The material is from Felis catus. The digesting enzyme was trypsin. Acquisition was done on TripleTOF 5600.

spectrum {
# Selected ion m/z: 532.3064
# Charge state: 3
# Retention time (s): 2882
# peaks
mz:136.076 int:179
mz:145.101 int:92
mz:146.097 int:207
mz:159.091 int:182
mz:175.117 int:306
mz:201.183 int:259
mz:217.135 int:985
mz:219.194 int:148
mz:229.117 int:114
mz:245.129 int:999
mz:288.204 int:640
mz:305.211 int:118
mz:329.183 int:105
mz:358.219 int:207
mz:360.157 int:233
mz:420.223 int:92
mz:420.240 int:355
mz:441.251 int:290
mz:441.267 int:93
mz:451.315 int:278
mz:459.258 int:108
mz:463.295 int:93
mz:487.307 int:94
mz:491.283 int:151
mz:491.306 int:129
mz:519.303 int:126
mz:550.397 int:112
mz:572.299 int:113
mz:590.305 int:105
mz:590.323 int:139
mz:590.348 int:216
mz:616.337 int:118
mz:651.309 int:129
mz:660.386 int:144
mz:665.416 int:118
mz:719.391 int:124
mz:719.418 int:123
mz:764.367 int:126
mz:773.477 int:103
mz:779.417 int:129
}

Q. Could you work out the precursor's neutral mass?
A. Applying (m/z − 1.00728) × 3 yields 1593.897 Da.

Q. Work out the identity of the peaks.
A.
mz,ion
175.117,y1 +R
487.307,y4 +ALQ
616.337,y5 +E
779.417,y6 +Y
420.240,b1 +[+304.2054]-D
519.303,b2 +V
590.348,b3 +A
491.306,a2
136.076,immonium Y
305.211,tag ion

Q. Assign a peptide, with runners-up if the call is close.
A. [+304.2054]-DVALLYEALQR, 99%